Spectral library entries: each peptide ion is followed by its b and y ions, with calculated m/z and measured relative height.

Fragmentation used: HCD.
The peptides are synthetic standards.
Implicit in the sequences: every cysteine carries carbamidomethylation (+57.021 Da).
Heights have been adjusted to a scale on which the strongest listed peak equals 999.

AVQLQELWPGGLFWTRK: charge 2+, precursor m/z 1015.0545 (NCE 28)
(147.1128 78) = y1
(171.1128 23) = b2
(299.1714 230) = b3
(404.2616 32) = y3
(412.2554 97) = b4
(540.3140 31) = b5
(590.3409 42) = y4
(669.3566 147) = b6
(737.4093 37) = y5
(782.4407 229) = b7
(809.4304 30) = y13²⁺
(865.9725 65) = y14²⁺
(930.0018 120) = y15²⁺
(964.5363 31) = y8
(968.5200 225) = b8
(1061.5891 999) = y9
(1247.6683 318) = y10
(1360.7524 107) = y11
(1489.7950 111) = y12
(1617.8536 67) = y13

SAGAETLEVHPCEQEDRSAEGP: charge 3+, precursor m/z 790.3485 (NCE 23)
(116.0706 54) = y1
(159.0764 378) = b2
(173.0921 116) = y2
(216.0979 409) = b3
(287.1350 288) = b4
(302.1347 21) = y3
(416.1776 147) = b5
(517.2253 53) = b6
(616.3049 49) = y6
(630.3093 28) = b7
(687.7831 143) = y12²⁺
(731.3318 28) = y7
(755.3356 40) = b14²⁺
(756.3126 177) = y13²⁺
(759.3519 32) = b8
(805.8468 186) = y14²⁺
(858.4203 15) = b9
(860.3745 13) = y8
(870.3681 329) = y15²⁺
(926.9102 470) = y16²⁺
(955.4209 23) = b17²⁺
(977.4340 999) = y17²⁺
(988.4330 21) = y9
(995.4792 27) = b10
(1034.4554 58) = b19²⁺
(1041.9553 897) = y18²⁺
(1077.4739 198) = y19²⁺
(1098.9768 51) = b20²⁺
(1105.9846 971) = y20²⁺
(1127.4874 42) = b21²⁺
(1141.5032 10) = y21²⁺
(1374.5591 172) = y12
(1511.6179 30) = y13

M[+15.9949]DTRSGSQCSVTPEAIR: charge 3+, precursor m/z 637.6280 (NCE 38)
(175.1190 372) = y1
(263.0696 98) = b2
(293.1714 174) = y5²⁺
(359.2401 229) = y3
(376.1556 63) = b7²⁺
(393.2294 40) = y7²⁺
(440.1849 72) = b8²⁺
(488.2827 163) = y4
(520.2184 37) = b4
(585.3355 999) = y5
(664.2719 59) = b6
(686.3832 626) = y6
(751.3040 177) = b7
(785.4516 304) = y7
(824.9072 47) = y15²⁺
(872.4836 275) = y8
(879.3625 216) = b8
(1032.5143 130) = y9
(1126.4252 49) = b10

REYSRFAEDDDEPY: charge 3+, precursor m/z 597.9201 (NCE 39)
(182.0812 72) = y1
(279.1339 619) = y2
(286.1510 32) = b2
(346.6774 67) = b5²⁺
(420.2116 17) = b6²⁺
(449.2143 19) = b3
(455.7301 26) = b7²⁺
(520.2514 94) = b8²⁺
(536.2463 19) = b4
(577.7649 306) = b9²⁺
(635.2784 371) = b10²⁺
(692.7918 999) = b11²⁺
(757.3131 117) = b12²⁺

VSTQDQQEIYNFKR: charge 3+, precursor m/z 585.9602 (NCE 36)
(175.1190 331) = y1
(187.1077 186) = b2
(303.2139 135) = y2
(364.1979 90) = y5²⁺
(420.7400 71) = y6²⁺
(450.2823 218) = y3
(485.2613 22) = y7²⁺
(564.3253 468) = y4
(670.8333 68) = y10²⁺
(727.3886 999) = y5
(828.9025 84) = y13²⁺
(840.4727 548) = y6
(969.5153 555) = y7
(1097.5739 378) = y8
(1225.6324 93) = y9
(1340.6593 182) = y10

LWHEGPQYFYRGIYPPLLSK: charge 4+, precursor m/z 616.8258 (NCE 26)
(147.1128 69) = y1
(234.1448 97) = y2
(279.1865 21) = y5²⁺
(300.1707 56) = b2
(312.1505 15) = b5²⁺
(327.7129 676) = y6²⁺
(347.2289 69) = y3
(360.6768 53) = b6²⁺
(409.2445 70) = y7²⁺
(424.7061 220) = b7²⁺
(436.2554 66) = y11³⁺
(437.2296 77) = b3
(460.3130 35) = y4
(493.2386 27) = b11³⁺
(506.2378 140) = b8²⁺
(512.2457 21) = b12³⁺
(539.6327 44) = y13³⁺
(549.9404 66) = b13³⁺
(557.3657 528) = y5
(566.2722 87) = b4
(579.7720 30) = b9²⁺
(604.2949 56) = b14³⁺
(614.6698 77) = y15³⁺
(623.2936 133) = b5
(653.8795 376) = y11²⁺
(654.4185 621) = y6
(722.3774 154) = y18³⁺
(727.4138 878) = y12²⁺
(767.8649 126) = b12²⁺
(773.3967 40) = b19³⁺
(784.4039 222) = y19³⁺
(808.9454 999) = y13²⁺
(817.4818 69) = y7
(824.4070 501) = b13²⁺
(848.4050 172) = b7
(872.9747 83) = y14²⁺
(905.9387 472) = b14²⁺
(1011.4683 58) = b8

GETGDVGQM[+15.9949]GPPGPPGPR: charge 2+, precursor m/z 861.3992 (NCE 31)
(187.0713 111) = b2
(272.1717 84) = y2
(288.1190 77) = b3
(329.1932 63) = y3
(426.2459 188) = y4
(460.1674 122) = b5
(523.2987 408) = y5
(553.7742 34) = y11²⁺
(559.2358 127) = b6
(580.3202 137) = y6
(582.2849 33) = y12²⁺
(616.2573 47) = b7
(631.8192 61) = y13²⁺
(677.3729 308) = y7
(744.3159 49) = b8
(768.3672 32) = y16²⁺
(774.4257 763) = y8
(831.4471 999) = y9
(891.3513 50) = b9
(978.4825 423) = y10
(1106.5411 143) = y11
(1163.5626 655) = y12
(1262.6310 97) = y13
(1434.6794 38) = y15

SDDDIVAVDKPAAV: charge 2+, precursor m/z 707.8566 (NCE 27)
(118.0863 46) = y1
(189.1234 88) = y2
(203.0663 150) = b2
(260.1605 7) = y3
(318.0932 135) = b3
(357.2133 304) = y4
(433.1201 914) = b4
(485.3082 148) = y5
(546.2042 556) = b5
(600.3351 456) = y6
(613.7986 7) = b12²⁺
(645.2726 220) = b6
(649.3171 9) = b13²⁺
(699.4036 431) = y7
(716.3098 180) = b7
(770.4407 999) = y8
(815.3781 69) = b8
(869.5091 860) = y9
(930.4051 14) = b9
(982.5931 64) = y10
(1058.5000 5) = b10
(1097.6201 31) = y11
(1212.6471 22) = y12
(1226.5900 29) = b12
(1297.6271 21) = b13

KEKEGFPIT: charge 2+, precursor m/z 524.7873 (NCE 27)
(120.0655 68) = y1
(233.1496 25) = y2
(258.1448 15) = b2
(330.2024 183) = y3
(360.1898 11) = b6²⁺
(408.7162 568) = b7²⁺
(465.2582 999) = b8²⁺
(477.2708 11) = y4
(515.2824 22) = b4
(534.2922 5) = y5
(572.3038 9) = b5
(663.3348 5) = y6
(719.3723 267) = b6
(791.4298 35) = y7
(816.4250 26) = b7
(920.4724 63) = y8
(929.5091 72) = b8

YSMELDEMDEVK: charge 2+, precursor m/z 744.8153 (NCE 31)
(147.1128 137) = y1
(246.1812 169) = y2
(251.1026 460) = b2
(375.2238 114) = y3
(382.1431 60) = b3
(490.2508 199) = y4
(511.1857 133) = b4
(621.2913 261) = y5
(624.2698 24) = b5
(739.2967 15) = b6
(750.3339 312) = y6
(865.3608 932) = y7
(978.4448 999) = y8
(1107.4874 662) = y9
(1238.5280 485) = y10
(1325.5599 397) = y11

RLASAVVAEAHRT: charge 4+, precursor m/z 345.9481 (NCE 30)
(120.0655 67) = y1
(207.1164 59) = y3²⁺
(242.6350 181) = y4²⁺
(270.1924 269) = b2
(276.1666 175) = y2
(307.1562 128) = y5²⁺
(341.2296 364) = b3
(342.6748 610) = y6²⁺
(392.2090 270) = y7²⁺
(413.2256 287) = y3
(428.2616 528) = b4
(484.2627 743) = y4
(499.2987 947) = b5
(598.3671 149) = b6
(613.3052 704) = y5
(684.3423 999) = y6
(783.4108 155) = y7